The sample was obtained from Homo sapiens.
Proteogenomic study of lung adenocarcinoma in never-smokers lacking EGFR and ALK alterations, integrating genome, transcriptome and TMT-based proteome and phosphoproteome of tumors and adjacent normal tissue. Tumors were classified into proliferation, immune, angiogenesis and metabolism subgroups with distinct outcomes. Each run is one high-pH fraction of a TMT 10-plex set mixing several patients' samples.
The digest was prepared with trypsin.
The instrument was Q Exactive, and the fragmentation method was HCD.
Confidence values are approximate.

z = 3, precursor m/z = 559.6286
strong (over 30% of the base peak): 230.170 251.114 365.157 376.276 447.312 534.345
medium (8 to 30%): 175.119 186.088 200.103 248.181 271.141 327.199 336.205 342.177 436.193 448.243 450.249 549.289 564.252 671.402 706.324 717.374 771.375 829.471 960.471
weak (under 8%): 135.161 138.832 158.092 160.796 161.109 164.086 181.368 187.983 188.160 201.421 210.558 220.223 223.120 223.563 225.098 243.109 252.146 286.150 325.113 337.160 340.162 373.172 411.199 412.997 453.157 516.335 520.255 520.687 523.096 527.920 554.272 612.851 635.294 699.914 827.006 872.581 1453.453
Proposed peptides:
#1 [Acetyl]-AHNAGAAAAAGTHSAK[TMT6plex] - near certain
Formula: C67[13C]4H114N23[15N]O23; Precursor mass error: +2.8 ppm; Intensity explained: 65%; Backbone bonds with an ion: 11 of 15; Organism: Homo sapiens; Order not shown by the fragments: A1-H2, G5-A6, G11-T12
Ions assigned: internal-NA-CO = 158.092, internal-NA = 186.088, internal-AGA = 200.103, a2 = 223.120, internal-HS = 225.098, whole tag = 230.170, internal-NAG = 243.109, b2 = 251.114, internal-AGAA = 271.141, y4-H2O 2+ = 327.199, y4 2+ = 336.205, a3 = 337.160, b3 = 365.157, y1 = 376.276, b4 = 436.193, y2 = 447.312, y3-H2O = 516.335, y3 = 534.345, b6 = 564.252, b7 = 635.294, y4 = 671.402, b8 = 706.324, y6 = 829.471